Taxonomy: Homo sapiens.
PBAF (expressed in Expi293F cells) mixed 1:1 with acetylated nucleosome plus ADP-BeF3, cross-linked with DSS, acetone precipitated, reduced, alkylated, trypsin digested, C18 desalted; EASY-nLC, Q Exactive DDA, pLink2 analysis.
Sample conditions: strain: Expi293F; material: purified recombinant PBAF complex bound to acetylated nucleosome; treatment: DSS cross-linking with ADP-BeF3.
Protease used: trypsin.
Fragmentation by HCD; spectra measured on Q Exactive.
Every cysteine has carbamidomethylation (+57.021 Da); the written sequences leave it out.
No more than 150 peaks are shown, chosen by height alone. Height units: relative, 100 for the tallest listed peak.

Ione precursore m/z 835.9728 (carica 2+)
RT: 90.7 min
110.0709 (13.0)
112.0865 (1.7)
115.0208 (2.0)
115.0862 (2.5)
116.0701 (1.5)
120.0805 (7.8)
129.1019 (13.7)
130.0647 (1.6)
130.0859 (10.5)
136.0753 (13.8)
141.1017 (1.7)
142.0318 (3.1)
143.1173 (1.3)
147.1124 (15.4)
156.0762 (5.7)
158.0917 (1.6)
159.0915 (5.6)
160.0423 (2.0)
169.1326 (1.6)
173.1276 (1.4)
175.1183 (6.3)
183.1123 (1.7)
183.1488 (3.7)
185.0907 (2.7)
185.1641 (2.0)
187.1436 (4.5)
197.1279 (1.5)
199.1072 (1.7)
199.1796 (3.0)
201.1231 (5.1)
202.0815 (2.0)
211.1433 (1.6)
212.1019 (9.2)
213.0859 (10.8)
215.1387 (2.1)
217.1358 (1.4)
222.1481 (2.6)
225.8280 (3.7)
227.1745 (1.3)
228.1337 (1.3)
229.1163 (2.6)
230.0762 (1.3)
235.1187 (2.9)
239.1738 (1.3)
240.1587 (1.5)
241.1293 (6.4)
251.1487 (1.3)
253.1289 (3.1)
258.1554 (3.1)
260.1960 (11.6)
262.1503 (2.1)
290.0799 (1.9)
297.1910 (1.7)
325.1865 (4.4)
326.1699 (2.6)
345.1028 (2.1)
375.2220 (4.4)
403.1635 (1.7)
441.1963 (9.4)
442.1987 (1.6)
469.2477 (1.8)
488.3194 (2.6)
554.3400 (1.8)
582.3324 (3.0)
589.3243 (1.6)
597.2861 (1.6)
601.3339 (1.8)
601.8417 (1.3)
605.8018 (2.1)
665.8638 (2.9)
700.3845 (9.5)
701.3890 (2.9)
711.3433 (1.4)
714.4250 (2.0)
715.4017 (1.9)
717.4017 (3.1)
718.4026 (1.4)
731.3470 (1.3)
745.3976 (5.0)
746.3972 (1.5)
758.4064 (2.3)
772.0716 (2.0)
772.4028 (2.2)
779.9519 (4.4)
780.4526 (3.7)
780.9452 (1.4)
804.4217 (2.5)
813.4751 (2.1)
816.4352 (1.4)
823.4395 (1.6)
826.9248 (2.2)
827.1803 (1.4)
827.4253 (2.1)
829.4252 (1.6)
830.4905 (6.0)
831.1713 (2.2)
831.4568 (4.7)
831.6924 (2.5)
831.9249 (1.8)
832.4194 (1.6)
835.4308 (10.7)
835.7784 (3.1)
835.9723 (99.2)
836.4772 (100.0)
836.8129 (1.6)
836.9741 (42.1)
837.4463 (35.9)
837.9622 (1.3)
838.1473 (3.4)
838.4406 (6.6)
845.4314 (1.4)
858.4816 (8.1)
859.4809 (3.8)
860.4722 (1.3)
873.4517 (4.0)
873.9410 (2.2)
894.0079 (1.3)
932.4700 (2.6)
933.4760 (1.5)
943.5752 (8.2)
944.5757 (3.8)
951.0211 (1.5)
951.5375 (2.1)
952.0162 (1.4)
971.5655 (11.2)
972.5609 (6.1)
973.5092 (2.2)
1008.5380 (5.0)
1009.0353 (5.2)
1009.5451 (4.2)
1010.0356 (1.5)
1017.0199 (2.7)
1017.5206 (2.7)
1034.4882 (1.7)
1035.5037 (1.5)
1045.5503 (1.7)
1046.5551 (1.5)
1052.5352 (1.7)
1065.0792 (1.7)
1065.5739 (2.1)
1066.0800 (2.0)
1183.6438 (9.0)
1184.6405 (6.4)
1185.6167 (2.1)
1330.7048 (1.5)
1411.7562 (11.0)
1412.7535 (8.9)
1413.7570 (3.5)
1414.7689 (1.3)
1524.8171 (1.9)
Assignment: TRPNIYLIPDIDLK
Confidence: 0.99
Molecular formula: C77H127N19O22
Calculated mass: 1669.9403 Da
Matched intensity: 58%
Cleavages seen: 10 of 13
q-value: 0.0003
From protein: SWI/SNF complex subunit SMARCC1 (SMARCC1, Q92922)
Protein's organism: Homo sapiens
Measured neutral mass: 1669.931 Da
Termini: one end was not made by the enzyme
Annotated peaks: imm. R-NH3 at 112.0865; y1-H2O at 129.1019; y1-NH3 at 130.0859; imm. Y at 136.0753; y1 at 147.1124; b2-NH3 at 241.1293; b2 at 258.1554; y2 at 260.1960; int. PNI at 325.1865; int. IPD at 326.1699; y3 at 375.2220; int. PDID at 441.1963; int. PDID isotope at 442.1987; b4 at 469.2477; a5 at 554.3400; b5 at 582.3324; int. PNIYL at 601.3339; y6 at 700.3845; y6 isotope at 701.3890; a6 at 717.4017; a6 isotope at 718.4026; b6 at 745.3976; b6 isotope at 746.3972; y7 at 813.4751; a7 at 830.4905; precursor 2+ at 835.9723; precursor 2+ isotope at 836.4772; precursor 2+ 2nd isotope at 836.9741; b7 at 858.4816; b7 isotope at 859.4809; a8 at 943.5752; a8 isotope at 944.5757; b8 at 971.5655; b8 isotope at 972.5609; b10 at 1183.6438; b10 isotope at 1184.6405; b12 at 1411.7562; b12 isotope at 1412.7535; b12 2nd isotope at 1413.7570; b12 3rd isotope at 1414.7689